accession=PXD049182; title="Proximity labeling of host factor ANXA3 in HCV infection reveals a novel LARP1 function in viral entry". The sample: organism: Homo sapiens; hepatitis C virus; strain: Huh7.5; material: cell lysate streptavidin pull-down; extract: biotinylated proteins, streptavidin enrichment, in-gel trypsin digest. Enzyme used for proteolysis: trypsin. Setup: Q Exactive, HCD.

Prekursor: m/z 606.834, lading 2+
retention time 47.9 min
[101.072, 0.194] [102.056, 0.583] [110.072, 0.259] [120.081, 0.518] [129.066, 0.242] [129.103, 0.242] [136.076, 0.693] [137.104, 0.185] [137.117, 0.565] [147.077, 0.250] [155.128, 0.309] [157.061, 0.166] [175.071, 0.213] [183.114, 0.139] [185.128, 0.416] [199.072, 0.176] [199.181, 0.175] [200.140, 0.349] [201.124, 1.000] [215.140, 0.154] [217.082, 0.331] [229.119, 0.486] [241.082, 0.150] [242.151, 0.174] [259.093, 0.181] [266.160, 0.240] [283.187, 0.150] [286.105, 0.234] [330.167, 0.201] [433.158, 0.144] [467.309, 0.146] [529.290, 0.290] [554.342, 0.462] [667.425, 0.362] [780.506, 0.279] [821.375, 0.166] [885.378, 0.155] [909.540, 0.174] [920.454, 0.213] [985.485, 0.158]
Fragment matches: 155.128 [y1 +K[+8.0142]]; 283.187 [y2 +Q]; 467.309 [y4 +AL]; 554.342 [y5 +S]; 667.425 [y6 +L]; 780.506 [y7 +L]; 909.540 [y8 +E]; 175.071 [b2 +SS]; 433.158 [b4 +EE]; 137.117 [y1-H2O]; 266.160 [y2-NH3]; 157.061 [b2-H2O]; 286.105 [b3-H2O]; 147.077 [a2]; 101.072 [imm Q]; 102.056 [imm E]
Best candidate: SSEELLSALQK[+8.0142]
Confidence in the match: high
Modifications: a heavy SILAC label on K11
Elemental formula: C45[13C]6H89N11[15N]2O20
Calculated mass: 1211.6489 Da
Backbone bonds with an ion: 8 of 10
Neutral mass: 1211.653 Da
Residues the ladder does not order: A8-L9